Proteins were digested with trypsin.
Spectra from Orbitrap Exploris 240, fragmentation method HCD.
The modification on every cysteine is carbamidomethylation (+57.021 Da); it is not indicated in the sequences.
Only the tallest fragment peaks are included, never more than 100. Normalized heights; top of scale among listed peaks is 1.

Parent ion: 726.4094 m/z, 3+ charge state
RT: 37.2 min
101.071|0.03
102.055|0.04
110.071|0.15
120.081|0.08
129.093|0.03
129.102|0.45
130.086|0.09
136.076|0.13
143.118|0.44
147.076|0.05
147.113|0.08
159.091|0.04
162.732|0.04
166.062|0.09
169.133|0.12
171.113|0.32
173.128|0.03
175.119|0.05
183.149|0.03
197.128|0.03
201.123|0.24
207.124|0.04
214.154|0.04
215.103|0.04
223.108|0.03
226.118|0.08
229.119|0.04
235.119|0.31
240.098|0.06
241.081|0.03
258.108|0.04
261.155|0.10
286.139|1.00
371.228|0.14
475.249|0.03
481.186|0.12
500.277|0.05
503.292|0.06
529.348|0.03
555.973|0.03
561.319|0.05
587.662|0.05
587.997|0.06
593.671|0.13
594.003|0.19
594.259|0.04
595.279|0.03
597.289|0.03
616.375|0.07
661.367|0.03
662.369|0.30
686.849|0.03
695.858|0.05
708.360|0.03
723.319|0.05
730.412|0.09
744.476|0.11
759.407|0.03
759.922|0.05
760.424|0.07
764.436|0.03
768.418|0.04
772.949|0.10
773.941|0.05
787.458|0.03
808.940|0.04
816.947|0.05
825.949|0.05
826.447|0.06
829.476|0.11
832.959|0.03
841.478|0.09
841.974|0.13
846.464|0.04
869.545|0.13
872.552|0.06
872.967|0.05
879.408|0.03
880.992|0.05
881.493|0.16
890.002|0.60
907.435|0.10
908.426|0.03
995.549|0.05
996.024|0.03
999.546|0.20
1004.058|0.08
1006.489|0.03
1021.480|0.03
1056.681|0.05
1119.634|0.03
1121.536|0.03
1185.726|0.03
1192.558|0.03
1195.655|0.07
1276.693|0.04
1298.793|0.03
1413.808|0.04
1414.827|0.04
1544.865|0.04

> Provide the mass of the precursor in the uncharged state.
Take the m/z, subtract 1.00728, multiply what remains by 3, and you get 2176.206 Da.

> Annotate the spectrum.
{"b3": 286.139, "y15(2+)": 890.002, "y1-H2O": 129.102, "a2": 143.118, "b2": 171.113, "int PH": 235.119, "int DI-CO": 201.123, "y15-NH3(2+)": 881.493, "immonium H": 110.071, "y14(2+) 13C": 841.974, "int PHMD": 481.186, "y6": 744.476, "y2": 261.155, "y13(2+)": 772.949, "y1-NH3": 130.086, "y14(2+)": 841.478, "y17(2+)": 1004.058, "y1": 147.113, "y5": 616.375, "y7": 872.552, "y4": 503.292, "y15-H2O(2+)": 880.992, "y17-NH3(2+)": 995.549, "y9": 1056.681, "int PH-CO": 207.124, "y13": 1544.865, "immonium E": 102.055, "int DI": 229.119, "int VD": 215.103, "y13-NH3(2+)": 764.436, "y14-NH3(2+)": 832.959, "b11": 1192.558, "y11": 1298.793, "b10": 1121.536, "b8": 879.408, "b13-H2O(2+)": 708.360, "y10": 1185.726}

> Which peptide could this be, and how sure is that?
AVDIPHMDIEALKKLNKNK (0.99)